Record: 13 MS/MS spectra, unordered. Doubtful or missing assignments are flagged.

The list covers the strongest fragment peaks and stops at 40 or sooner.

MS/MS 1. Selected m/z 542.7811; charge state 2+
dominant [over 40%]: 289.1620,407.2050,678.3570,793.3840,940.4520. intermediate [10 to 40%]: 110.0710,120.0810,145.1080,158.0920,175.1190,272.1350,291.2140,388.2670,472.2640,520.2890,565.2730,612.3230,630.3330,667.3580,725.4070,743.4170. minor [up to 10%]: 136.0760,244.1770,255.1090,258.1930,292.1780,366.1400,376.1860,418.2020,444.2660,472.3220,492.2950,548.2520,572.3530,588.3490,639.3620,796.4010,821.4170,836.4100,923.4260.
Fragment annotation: 175.1190: y1 +R; 289.1620: y2 +N; 418.2020: y3 +E; 565.2730: y4 +F; 678.3570: y5 +L; 793.3840: y6 +D; 292.1780: b1 +(itraq4)-F; 407.2050: b2 +D; 520.2890: b3 +L; 667.3580: b4 +F; 796.4010: b5 +E; 158.0920: y1-NH3; 272.1350: y2-NH3; 548.2520: y4-NH3; 492.2950: a3; 639.3620: a4; 376.1860: internal DLF; 120.0810: Imm-F; 145.1080: tag ion
Peptide: (itraq4)-FDLFENR
Reliability: 99%
Backbone bonds with an ion: 6 of 6 | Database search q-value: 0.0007 | From protein: Heat shock protein HSP 90-alpha (Hsp90aa1, P07901) | Species: Mus musculus | Order not shown by the fragments: none

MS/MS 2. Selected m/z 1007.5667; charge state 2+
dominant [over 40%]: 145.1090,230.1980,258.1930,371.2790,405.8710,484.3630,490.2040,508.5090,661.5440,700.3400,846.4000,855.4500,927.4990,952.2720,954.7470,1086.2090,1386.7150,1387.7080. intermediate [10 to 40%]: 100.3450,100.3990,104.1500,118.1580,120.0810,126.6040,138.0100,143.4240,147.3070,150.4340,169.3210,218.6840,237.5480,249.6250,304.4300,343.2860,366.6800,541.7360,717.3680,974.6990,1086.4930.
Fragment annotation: 717.3680: y5; 927.4990: y7 +PI; 1386.7150: y12; 258.1930: b1 +(itraq4)-L; 371.2790: b2 +L; 484.3630: b3 +L; 490.2040: y3-NH3; 700.3400: y5-NH3; 230.1980: a1; 343.2860: a2; 120.0810: Imm-F; 145.1090: tag ion; 1387.7080: y12 iso1
Peptide: (itraq4)-LLLGSPAGSFPIPLW(diox)NR
Reliability: 40%

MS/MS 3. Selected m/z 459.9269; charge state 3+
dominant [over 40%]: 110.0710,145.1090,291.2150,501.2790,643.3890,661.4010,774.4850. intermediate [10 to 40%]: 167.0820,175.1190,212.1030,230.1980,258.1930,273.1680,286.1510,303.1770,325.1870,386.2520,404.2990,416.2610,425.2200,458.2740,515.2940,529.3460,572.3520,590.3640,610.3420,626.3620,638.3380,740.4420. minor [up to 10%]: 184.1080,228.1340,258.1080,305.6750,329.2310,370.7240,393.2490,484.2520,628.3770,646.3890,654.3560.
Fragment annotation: 175.1190: y1 +R; 303.1770: y2 +Q; 416.2610: y3 +I; 529.3460: y4 +L; 643.3890: y5 +N; 740.4420: y6 +P; 370.7240: y6 2+; 273.1680: b1 +(itraq4)-Q; 386.2520: b2 +L; 501.2790: b3 +D; 638.3380: b4 +H; 425.2200: b6 2+ +PN; 286.1510: y2-NH3; 626.3620: y5-NH3; 484.2520: b3-NH3; 610.3420: a4; 184.1080: internal PN-CO; 212.1030: internal PN; 228.1340: internal NL; 325.1870: internal PNL; 110.0710: Imm-H; 145.1090: tag ion
Peptide: (itraq4)-QLDHPNLIQR
Reliability: 99%
Backbone bonds with an ion: 9 of 9 | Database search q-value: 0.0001 | From protein: Ciliary microtubule inner protein 2A (Cimip2a, Q9D4K5) | Species: Mus musculus | Order not shown by the fragments: none

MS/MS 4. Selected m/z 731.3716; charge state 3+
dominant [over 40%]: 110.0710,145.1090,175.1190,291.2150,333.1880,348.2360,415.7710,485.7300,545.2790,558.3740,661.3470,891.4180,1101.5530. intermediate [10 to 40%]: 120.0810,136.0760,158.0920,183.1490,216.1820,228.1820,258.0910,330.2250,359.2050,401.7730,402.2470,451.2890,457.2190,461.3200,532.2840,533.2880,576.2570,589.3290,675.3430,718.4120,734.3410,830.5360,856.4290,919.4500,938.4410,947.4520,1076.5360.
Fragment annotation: 175.1190: y1 +R; 333.1880: y3 +SA; 675.3430: y6 +NLD; 891.4180: y8 +SE; 1101.5530: y10 +PI; 359.2050: b2 +(itraq4)-VD; 576.2570: b4 +C(cam)G; 158.0920: y1-NH3; 216.1820: a1; 145.1090: tag ion
Peptide: (itraq4)-VDC(cam)GWGK(itraq4)PISENLDSAR
Reliability: 90%
Backbone bonds with an ion: 7 of 16 | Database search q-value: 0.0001 | From protein: Sperm acrosome membrane-associated protein 1 (Spaca1, Q9DA48) | Species: Mus musculus | Order not shown by the fragments: V1-D2, C3-G4, W5-K7, P8-I9, S10-E11, N12-D14, S15-A16

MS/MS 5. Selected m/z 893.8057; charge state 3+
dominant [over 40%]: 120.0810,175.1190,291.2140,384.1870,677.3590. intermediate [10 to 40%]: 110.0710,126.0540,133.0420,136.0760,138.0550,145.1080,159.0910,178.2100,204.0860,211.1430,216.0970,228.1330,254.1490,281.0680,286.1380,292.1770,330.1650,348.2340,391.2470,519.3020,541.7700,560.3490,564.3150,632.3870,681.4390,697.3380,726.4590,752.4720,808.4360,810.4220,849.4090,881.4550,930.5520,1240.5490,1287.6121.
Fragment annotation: 291.2140: y1 +K(itraq4); 808.4360: y6; 292.1770: b1 +(itraq4)-F; 391.2470: b2 +V; 519.3020: b3 +Q; 632.3870: b4 +L; 286.1380: internal LN(deam)G; 110.0710: Imm-H; 120.0810: Imm-F; 145.1080: tag ion
Peptide: (itraq4)-FVQLINTVLN(deam)GDQHFMSALDK(itraq4)
Reliability: 45%
Runners-up: (itraq4)-FVQLIN(deam)TVLNGDQHFMSALDK(itraq4), 10%

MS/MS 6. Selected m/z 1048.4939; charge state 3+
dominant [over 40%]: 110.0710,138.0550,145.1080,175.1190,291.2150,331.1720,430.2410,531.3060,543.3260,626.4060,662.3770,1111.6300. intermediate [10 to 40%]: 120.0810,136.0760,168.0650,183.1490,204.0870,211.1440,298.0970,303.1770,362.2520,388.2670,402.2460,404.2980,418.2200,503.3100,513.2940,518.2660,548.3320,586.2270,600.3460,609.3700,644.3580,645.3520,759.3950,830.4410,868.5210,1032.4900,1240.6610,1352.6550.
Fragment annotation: 175.1190: y1 +R; 303.1770: y2 +Q; 626.4060: y5 +PLL; 868.5210: y7 +LE; 1111.6300: y9 +GW; 1240.6610: y10 +E; 331.1720: b2 +(itraq4)-GE; 430.2410: b3 +V; 543.3260: b4 +L; 609.3700: y5-NH3; 402.2460: a3; 183.1490: internal PL-CO; 211.1440: internal PL; 298.0970: internal C(cam)H; 110.0710: Imm-H; 120.0810: Imm-F; 145.1080: tag ion
Peptide: (itraq4)-GEVLTFLDC(cam)HC(cam)EC(cam)HEGWLEPLLQR selected as M+1
Reliability: 90%
Backbone bonds with an ion: 9 of 23 | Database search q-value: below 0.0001 | From protein: Polypeptide N-acetylgalactosaminyltransferase 12 (Galnt12, Q8BGT9) | Species: Mus musculus | Order not shown by the fragments: G1-E2, T5-H14, G16-W17, L18-E19, P20-L22

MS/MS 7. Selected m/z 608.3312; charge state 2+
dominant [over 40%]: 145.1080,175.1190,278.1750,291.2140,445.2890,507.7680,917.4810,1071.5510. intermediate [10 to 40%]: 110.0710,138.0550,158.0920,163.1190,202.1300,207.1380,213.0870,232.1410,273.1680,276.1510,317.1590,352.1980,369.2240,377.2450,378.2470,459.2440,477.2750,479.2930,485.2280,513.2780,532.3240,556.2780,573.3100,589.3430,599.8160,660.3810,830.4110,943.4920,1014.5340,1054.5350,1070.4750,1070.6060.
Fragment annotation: 291.2140: y1 +K(itraq4); 445.2890: y3 +PG; 532.3240: y4 +S; 589.3430: y5 +G; 660.3810: y6 +A; 917.4810: y9 +P(ox)GS; 459.2440: y9 2+; 1014.5340: y10 +P; 507.7680: y10 2+; 202.1300: b1 +(itraq4)-G; 556.2780: b5; 599.8160: parent-NH3 2+; 145.1080: tag ion
Peptide: (itraq4)-GPP(ox)GSAGSPGK(itraq4)
Reliability: 70%

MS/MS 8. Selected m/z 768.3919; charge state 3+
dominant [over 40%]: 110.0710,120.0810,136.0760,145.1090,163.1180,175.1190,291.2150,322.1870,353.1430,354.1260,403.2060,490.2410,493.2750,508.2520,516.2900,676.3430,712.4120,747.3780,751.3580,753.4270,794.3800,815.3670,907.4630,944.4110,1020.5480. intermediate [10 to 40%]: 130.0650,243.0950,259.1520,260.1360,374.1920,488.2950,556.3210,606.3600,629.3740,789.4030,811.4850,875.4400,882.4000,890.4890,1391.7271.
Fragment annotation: 291.2150: y1 +K(itraq4); 493.2750: y3 +SD; 606.3600: y4 +L; 753.4270: y5 +F; 890.4890: y6 +H; 875.4400: y13 2+; 815.3670: b6; 944.4110: b7 +E; 110.0710: Imm-H; 120.0810: Imm-F; 136.0760: Imm-Y; 145.1090: tag ion
Peptide: (itraq4)-YTSGFDELQNIHFLSDK(itraq4) selected as M+1
Reliability: 98%
Backbone bonds with an ion: 8 of 16 | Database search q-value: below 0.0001 | From protein: Kunitz-type protease inhibitor 1 (Spint1, Q9R097) | Species: Mus musculus | Order not shown by the fragments: Y1-G4, F5-D6, L8-I11, S15-D16

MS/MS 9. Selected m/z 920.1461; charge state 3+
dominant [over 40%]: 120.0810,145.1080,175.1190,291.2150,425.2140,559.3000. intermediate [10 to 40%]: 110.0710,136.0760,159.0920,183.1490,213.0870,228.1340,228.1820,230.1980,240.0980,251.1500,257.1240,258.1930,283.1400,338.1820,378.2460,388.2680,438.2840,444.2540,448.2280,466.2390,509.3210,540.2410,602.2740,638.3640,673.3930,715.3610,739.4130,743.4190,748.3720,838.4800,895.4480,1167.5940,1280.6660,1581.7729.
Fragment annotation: 291.2150: y1 +K(itraq4); 438.2840: y2 +F; 509.3210: y3 +A; 638.3640: y4 +E; 739.4130: y5 +T; 838.4800: y6 +V; 251.1500: b2 +LH; 466.2390: b5 +GGT; 748.3720: b8 +PAN; 895.4480: b9 +F; 448.2280: b9 2+; 283.1400: internal PAN; 110.0710: Imm-H; 120.0810: Imm-F; 145.1080: tag ion
Peptide: LHGGTPANFLDVGGGATVQQVTEAFK(itraq4)
Reliability: 90%
Backbone bonds with an ion: 10 of 25 | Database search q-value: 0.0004 | From protein: Succinate--CoA ligase [ADP-forming] subunit beta, mitochondrial (Sucla2, Q9Z2I9) | Species: Mus musculus | Order not shown by the fragments: L1-H2, G3-T5, P6-N8, L10-Q20

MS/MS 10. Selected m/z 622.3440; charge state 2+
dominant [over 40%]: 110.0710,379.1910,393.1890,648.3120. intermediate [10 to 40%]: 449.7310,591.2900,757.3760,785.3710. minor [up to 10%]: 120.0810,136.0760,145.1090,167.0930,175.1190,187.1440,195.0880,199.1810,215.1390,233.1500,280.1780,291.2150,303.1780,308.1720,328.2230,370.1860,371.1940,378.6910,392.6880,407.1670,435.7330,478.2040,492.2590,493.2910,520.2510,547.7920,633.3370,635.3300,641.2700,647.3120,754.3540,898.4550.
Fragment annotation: 233.1500: y2 +TL; 308.1720: b1 +(itraq4)-Y; 591.2900: b4 +APD; 648.3120: b5 +G; 785.3710: b6 +H; 393.1890: b6 2+; 898.4550: b7 +L; 449.7310: b7 2+; 215.1390: y2-H2O; 328.2230: y3-H2O; 547.7920: b9-H2O 2+; 280.1780: a1; 757.3760: a6; 167.0930: internal GH-CO; 195.0880: internal GH; 407.1670: internal PDGH; 520.2510: internal PDGHL; 633.3370: internal PDGHLI; 110.0710: Imm-H; 136.0760: Imm-Y; 145.1090: tag ion
Peptide: (itraq4)-YAPDGHLITL
Reliability: 99%
Backbone bonds with an ion: 6 of 9 | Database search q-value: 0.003 | Order not shown by the fragments: A2-D4, T9-L10

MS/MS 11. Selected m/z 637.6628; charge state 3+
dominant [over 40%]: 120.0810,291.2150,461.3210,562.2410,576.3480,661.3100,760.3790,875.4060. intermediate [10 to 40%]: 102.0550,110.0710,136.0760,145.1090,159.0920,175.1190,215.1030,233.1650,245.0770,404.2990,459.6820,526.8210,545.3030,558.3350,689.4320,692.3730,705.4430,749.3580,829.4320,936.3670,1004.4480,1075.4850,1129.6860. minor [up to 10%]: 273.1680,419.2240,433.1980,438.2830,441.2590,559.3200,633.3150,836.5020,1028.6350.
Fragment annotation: 291.2150: y1 +K(itraq4); 404.2990: y2 +L; 461.3210: y3 +G; 576.3480: y4 +N(deam); 689.4320: y5 +I; 836.5020: y6 +F; 273.1680: b1 +(itraq4)-Q; 433.1980: b2 +C(cam); 562.2410: b3 +E; 661.3100: b4 +V; 760.3790: b5 +V; 875.4060: b6 +D; 1004.4480: b7 +E; 1075.4850: b8 +A; 558.3350: y4-H2O; 559.3200: y4-NH3; 633.3150: a4; 215.1030: internal VD; 245.0770: internal DE; 102.0550: Imm-E; 120.0810: Imm-F; 145.1090: tag ion
Peptide: (itraq4)-QC(cam)EVVDEAFIN(deam)GLK(itraq4)
Reliability: 99%
Backbone bonds with an ion: 13 of 13 | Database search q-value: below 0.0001 | From protein: Tektin-1 (Tekt1, Q9DAJ2) | Species: Mus musculus | Order not shown by the fragments: none

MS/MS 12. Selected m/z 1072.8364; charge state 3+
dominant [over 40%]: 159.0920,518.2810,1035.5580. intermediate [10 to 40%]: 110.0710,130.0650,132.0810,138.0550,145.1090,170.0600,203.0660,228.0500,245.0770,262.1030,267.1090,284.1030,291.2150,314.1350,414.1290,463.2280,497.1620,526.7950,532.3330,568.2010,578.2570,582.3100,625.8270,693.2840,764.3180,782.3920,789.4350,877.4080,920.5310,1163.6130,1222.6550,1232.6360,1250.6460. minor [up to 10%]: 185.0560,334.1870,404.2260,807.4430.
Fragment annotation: 262.1030: y2 +NE; 532.3330: b2 +(itraq4)-K(itraq4)D; 807.4430: b5 +STS; 404.2260: b5 2+; 920.5310: b6 +L; 1035.5580: b7 +D; 518.2810: b7 2+; 1163.6130: b8 +Q; 582.3100: b8 2+; 1250.6460: b9 +S; 625.8270: b9 2+; 782.3920: b12 2+ +PTD; 245.0770: y2-NH3; 789.4350: b5-H2O; 1232.6360: b9-H2O; 1222.6550: a9; 185.0560: internal DS-H2O; 203.0660: internal DS; 267.1090: internal HE; 314.1350: internal PTD; 334.1870: internal PVH; 463.2280: internal PVHE; 497.1620: internal HEDD; 578.2570: internal PVHED; 693.2840: internal PVHEDD; 110.0710: Imm-H; 159.0920: Imm-W; 145.1090: tag ion
Peptide: (itraq4)-K(itraq4)DSTSLDQSPTDIPVHEDDALSEWNE
Reliability: 90%
Backbone bonds with an ion: 8 of 25 | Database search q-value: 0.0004 | From protein: Sperm acrosome membrane-associated protein 1 (Spaca1, Q9DA48) | Species: Mus musculus | Order not shown by the fragments: K1-D2, S3-S5, P10-D12, I13-W24, N25-E26

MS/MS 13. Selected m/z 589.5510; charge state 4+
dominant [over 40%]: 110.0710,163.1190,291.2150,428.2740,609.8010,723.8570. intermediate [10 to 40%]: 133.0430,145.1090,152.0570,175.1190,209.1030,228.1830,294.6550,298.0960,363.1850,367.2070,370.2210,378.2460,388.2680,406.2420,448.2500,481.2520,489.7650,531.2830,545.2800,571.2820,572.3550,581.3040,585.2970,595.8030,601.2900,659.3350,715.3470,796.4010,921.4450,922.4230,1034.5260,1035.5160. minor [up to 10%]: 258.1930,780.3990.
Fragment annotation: 291.2150: y1 +K(itraq4); 428.2740: y2 +H; 294.6550: y3 2+ +C(cam); 363.1850: y4 2+ +H; 796.4010: y5 +A; 367.2070: b4 2+; 481.2520: b7 2+ +GGN; 545.2800: b8 2+ +Q; 609.8010: b9 2+ +E; 659.3350: b10 2+ +V; 723.8570: b11 2+ +E; 780.3990: b12 2+ +I; 571.2820: y3-NH3; 601.2900: b9-NH3 2+; 715.3470: b11-NH3 2+; 585.2970: parent-NH3 4+; 209.1030: internal AH; 298.0960: internal HC(cam); 110.0710: Imm-H; 133.0430: Imm-C(cam); 145.1090: tag ion
Peptide: (itraq4)-SNK(itraq4)N(deam)GGNQEVEIAHC(cam)HK(itraq4)
Reliability: 85%
Runners-up: (itraq4)-SN(deam)K(itraq4)NGGNQEVEIAHC(cam)HK(itraq4), 10%
Backbone bonds with an ion: 11 of 16 | From protein: cAMP-dependent protein kinase type II-alpha regulatory subunit (Prkar2a, P12367) | Species: Mus musculus | Order not shown by the fragments: S1-N4, G5-N7

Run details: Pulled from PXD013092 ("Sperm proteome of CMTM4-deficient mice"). The sample derives from Mus musculus. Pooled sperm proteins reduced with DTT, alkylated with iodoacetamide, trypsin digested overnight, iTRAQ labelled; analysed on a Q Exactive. Experimental condition: material: sperm; itraq mix: Cmtm4 knockout and wild type. Digestion protease: trypsin. Spectra were acquired on Q Exactive.